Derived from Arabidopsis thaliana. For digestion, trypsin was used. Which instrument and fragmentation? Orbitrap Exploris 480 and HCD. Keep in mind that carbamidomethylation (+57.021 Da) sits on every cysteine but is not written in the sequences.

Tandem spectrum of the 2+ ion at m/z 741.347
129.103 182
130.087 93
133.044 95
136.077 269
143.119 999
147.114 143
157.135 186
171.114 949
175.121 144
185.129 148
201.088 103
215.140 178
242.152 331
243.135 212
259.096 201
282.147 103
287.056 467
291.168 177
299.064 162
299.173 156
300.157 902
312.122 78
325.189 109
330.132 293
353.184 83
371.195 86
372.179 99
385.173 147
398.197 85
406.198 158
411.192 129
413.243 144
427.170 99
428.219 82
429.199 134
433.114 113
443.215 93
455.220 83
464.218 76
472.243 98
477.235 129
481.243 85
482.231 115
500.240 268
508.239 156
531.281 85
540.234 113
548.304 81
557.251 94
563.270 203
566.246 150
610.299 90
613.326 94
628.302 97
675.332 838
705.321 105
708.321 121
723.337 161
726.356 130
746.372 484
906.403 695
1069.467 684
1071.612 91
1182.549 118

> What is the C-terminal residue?
K, that is, lysine.

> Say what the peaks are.
m/z 147.11: y1
m/z 291.17: y3
m/z 406.20: y4
m/z 477.24: y5
m/z 675.33: y7
m/z 746.37: y8
m/z 906.40: y9
m/z 1069.47: y10
m/z 1182.55: y11
m/z 171.11: b2
m/z 300.16: b3
m/z 413.24: b4
m/z 129.10: y1-H2O
m/z 130.09: y1-NH3
m/z 282.15: b3-H2O
m/z 143.12: a2
m/z 215.14: internal-IE-CO
m/z 243.14: internal-IE
m/z 385.17: internal-PTAD
m/z 133.04: imm(C(cam))
m/z 136.08: imm(Y)

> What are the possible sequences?
GIELYCAPTADGSK - almost certain

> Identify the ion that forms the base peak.
Peak m/z 143.119 -> a2: the first 2 residues (GI), charge 1+, minus CO.

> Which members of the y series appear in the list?
y1, y3, y4, y5, y7, y8, y9, y10 and y11.